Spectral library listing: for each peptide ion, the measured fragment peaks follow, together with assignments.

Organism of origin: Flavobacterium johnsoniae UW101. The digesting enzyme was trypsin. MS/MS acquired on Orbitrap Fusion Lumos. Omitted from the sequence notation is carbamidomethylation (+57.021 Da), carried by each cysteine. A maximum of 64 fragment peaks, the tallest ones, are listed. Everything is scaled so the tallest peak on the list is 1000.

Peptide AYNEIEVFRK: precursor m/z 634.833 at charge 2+
120.080	379 [imm. F]
129.102	186 [y1-18]
130.086	60 [y1-17]
136.075	514 [imm. Y]
146.059	80
147.112	152 [y1]
175.118	44
203.102	93
207.112	979 [a2]
215.138	39
216.097	126 [NE-28 internal]
219.148	565 [VF-28 internal]
226.082	133 [NE-18 internal]
228.133	118
231.097	50
235.107	294 [b2]
237.123	50
244.092	324 [NE internal]
247.143	111 [VF internal]
260.196	45
278.113	99 [YN internal]
282.144	44
303.213	64 [y2]
349.150	215 [b3]
357.177	84 [NEI internal]
361.244	44
407.155	66 [YNE internal]
421.254	50
433.172	70
450.198	52 [a4]
450.281	144 [y3]
461.167	44 [b4-17]
464.278	38
464.780	57
474.245	54
478.192	208 [b4]
516.788	70
517.784	188 [y8^2]
546.253	42
549.349	333 [y4]
550.297	154
559.343	261
599.316	73 [y9^2]
660.382	66 [y5-18]
663.380	148
678.391	1000 [y5]
687.379	40
774.467	122
782.438	55
791.475	837 [y6]
801.454	42
831.488	49
902.502	73 [y7-18]
906.463	155
920.516	486 [y7]
927.448	55
1007.469	67
1016.547	43 [y8-18]
1017.532	181 [y8-17]
1034.558	862 [y8]
1037.524	44
1045.528	39
1092.554	38
1140.560	39
Estimated confidence: 0.99

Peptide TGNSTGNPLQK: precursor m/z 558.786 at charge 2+
108.274	48
111.780	50
119.122	44
123.647	48
125.429	50
129.102	277 [y1-18]
130.086	123 [y1-17]
131.081	238 [a2]
132.061	60
135.988	56
136.076	62
147.113	376 [y1]
157.061	126
159.076	421 [b2]
163.112	61
166.196	60
174.087	109 [NS-28 internal]
178.217	114
194.271	65
202.082	172 [NS internal]
255.108	162 [b3-18]
257.161	178 [y2-18]
258.145	224 [y2-17]
273.119	276 [b3]
275.171	269 [y2]
315.131	127
339.203	153 [PLQ internal]
342.141	83 [b4-18]
360.153	102 [b4]
413.725	95 [y8-18^2]
426.160	102
453.726	96
485.309	1000 [y4]
599.353	158 [y5]
656.373	991 [y6]
757.420	682 [y7]
808.431	102
839.437	116
844.452	691 [y8]
915.482	89
936.156	78
941.473	184 [y9-17]
958.493	207 [y9]
1015.515	150 [y10]
Estimated confidence: 0.99

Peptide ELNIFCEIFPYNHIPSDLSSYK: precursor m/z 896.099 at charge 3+
165.102	149
183.112	108
197.128	555
199.071	74
200.139	452 [LN-28 internal]
215.138	633 [a2]
225.122	383 [b2-18]
228.133	213 [LN internal]
233.128	92
233.164	82
243.133	366 [b2]
252.108	76 [NH internal]
262.085	82 [CE-28 internal]
290.080	435 [CE internal]
294.144	70
300.118	169 [PSD internal]
308.105	309 [FC internal]
310.175	174 [y2]
326.170	83
339.165	1000 [b3-18]
346.138	148
357.176	590 [b3]
365.193	63 [NHI internal]
375.166	262 [PYN internal]
375.201	91 [NIF internal]
397.207	161 [y3]
403.164	348 [CEI internal]
407.228	84
413.202	78 [IPSD internal]
424.254	185
437.147	477 [FCE internal]
442.265	74 [a4]
452.250	123 [b4-18]
459.223	98
470.261	79 [b4]
484.234	404 [y4]
512.224	354 [PYNH internal]
522.236	133 [FPYN internal]
550.232	173 [IFCE internal]
597.318	344 [y5]
625.307	334 [PYNHI internal]
659.293	107
712.349	93 [y6]
732.319	70
744.378	105
760.872	166 [y13^2]
772.375	209
799.381	79 [y7]
834.403	136 [y14^2]
866.453	67
878.422	171 [y8-18]
924.417	86
967.499	133
1009.516	361 [y9]
1061.444	62
1146.569	202 [y10]
1208.512	71
1260.610	96 [y11]
1321.597	81
1369.710	101
1503.704	95 [y13-17]
1520.730	406 [y13]
1667.800	100 [y14]
1668.794	124 [y14+i]
Estimated confidence: 0.99

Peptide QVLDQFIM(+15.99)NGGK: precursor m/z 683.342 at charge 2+
129.102	164 [y1-18]
133.060	71
136.075	782
155.117	81
175.118	99
178.209	89
182.128	215
183.112	500
187.143	102
200.139	876 [a2]
201.124	70 [LD-28 internal]
207.112	663
210.123	201 [b2-18]
211.107	69 [b2-17]
215.139	83
228.134	421 [b2]
229.117	119 [LD internal]
235.107	469
244.092	128 [DQ internal]
261.155	120 [y3]
284.160	101
296.197	75
304.128	119
322.139	90
323.207	106 [b3-18]
324.190	130 [b3-17]
339.166	66
341.217	86 [b3]
357.177	141 [LDQ internal]
358.172	79 [y4-17]
375.198	227 [y4]
387.165	147
405.176	153
438.234	153 [b4-18]
439.218	120 [b4-17]
458.235	218 [y5-64]
496.251	159
522.233	387 [y5]
567.287	625
571.316	149 [y6-64]
635.316	243 [y6]
642.340	235
665.330	72
674.337	185 [prec-18^2]
674.839	220 [prec-18^2+i]
718.386	260 [y7-64]
782.383	331 [y7]
826.447	87 [b7-18]
828.960	69
829.382	1000
846.437	73
893.414	118 [y8-17]
910.444	105 [y8]
942.465	322
961.471	282 [y9-64]
1008.447	77 [y9-17]
1025.469	374 [y9]
1043.512	237
1074.555	376 [y10-64]
1120.541	75 [y10-18]
1123.535	93
1130.544	614
1138.552	417 [y10]
1201.584	144
Estimated confidence: 0.99